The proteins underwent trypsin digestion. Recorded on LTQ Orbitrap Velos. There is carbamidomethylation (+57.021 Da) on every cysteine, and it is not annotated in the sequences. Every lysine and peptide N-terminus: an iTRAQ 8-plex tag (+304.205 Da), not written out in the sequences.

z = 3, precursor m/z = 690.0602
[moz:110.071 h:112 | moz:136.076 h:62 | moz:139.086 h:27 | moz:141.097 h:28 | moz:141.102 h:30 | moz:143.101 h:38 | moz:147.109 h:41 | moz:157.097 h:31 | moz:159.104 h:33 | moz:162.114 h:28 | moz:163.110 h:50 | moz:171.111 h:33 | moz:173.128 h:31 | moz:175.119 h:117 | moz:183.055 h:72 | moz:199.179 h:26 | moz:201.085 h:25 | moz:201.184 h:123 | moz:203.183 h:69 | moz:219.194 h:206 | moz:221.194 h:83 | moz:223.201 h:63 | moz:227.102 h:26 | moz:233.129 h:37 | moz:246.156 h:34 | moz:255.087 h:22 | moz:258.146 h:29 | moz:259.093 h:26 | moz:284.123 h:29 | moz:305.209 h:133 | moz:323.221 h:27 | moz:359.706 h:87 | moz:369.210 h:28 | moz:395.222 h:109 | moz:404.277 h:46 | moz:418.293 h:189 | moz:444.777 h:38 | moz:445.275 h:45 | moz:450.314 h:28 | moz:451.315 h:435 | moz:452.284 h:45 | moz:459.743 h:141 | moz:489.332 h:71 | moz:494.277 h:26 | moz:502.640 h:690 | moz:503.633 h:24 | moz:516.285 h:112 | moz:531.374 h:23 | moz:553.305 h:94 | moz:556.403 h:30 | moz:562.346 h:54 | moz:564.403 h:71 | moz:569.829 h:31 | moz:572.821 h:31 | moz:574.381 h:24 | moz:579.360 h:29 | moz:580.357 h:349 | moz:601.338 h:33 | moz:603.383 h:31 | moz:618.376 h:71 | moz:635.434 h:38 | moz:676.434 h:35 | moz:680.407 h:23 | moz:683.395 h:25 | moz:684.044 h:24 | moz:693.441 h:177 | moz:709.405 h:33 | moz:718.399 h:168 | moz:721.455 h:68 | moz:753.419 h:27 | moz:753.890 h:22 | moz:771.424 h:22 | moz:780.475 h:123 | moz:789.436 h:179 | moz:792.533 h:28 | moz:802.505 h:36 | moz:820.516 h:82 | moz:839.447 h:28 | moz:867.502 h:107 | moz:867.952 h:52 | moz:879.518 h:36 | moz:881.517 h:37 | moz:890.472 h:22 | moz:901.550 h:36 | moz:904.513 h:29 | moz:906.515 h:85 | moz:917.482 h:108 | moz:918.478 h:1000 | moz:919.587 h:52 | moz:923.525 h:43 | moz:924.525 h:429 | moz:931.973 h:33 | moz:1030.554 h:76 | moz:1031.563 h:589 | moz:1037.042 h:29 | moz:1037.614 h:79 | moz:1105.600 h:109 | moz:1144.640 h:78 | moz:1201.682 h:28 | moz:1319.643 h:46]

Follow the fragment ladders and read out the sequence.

The neutral mass is 2067.159 Da for the 3+ precursor at m/z 690.0602.

Reading the y ions from the C-terminus, with water plus a proton (19.018) as the start:
y1 451.315: +432.297 = K(+304.21)
y2 580.357: +129.042 = E
y3 693.441: +113.084 = L/I
y4 780.475: +87.034 = S
y5 867.502: +87.027 = S
y6 924.525: +57.023 = G
y7 1037.614: +113.089 = L/I
MH+ minus the last y ion: 1030.55 = unidentified residues

b series, N-terminal residue first, counted from a proton (1.007):
b1 418.293: +417.286 = L/I with the terminal +304.21
b2 489.332: +71.039 = A
b4 718.399: +229.067 = a gap, perhaps D + N
b5 789.436: +71.037 = A
b6 918.478: +129.042 = E
b7 1031.563: +113.085 = L/I
b8 1144.640: +113.077 = L/I

Putting the steps together: LA{229.067}AELLGSSLEK. This is not a full sequence. Leu and Ile weigh the same, so both are written L.

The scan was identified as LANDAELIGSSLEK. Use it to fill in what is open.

The gap of 229.067 is ND, calculated 229.070.
Calculated mass 2067.167 Da; observed 2067.159 Da.

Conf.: firm, 99%
Peaks accounted for: internal IG = 171.111, internal AE = 201.085, intact tag = 305.209, b1 = 418.293, y1 = 451.315, b2 = 489.332, y2-H2O = 562.346, y2 = 580.357, y3 = 693.441, b4 = 718.399, b5-H2O = 771.424, y4 = 780.475, b5 = 789.436, y5 = 867.502, y6-H2O = 906.515, b6 = 918.478, y6 = 924.525, b7 = 1031.563, y7 = 1037.614, b8 = 1144.640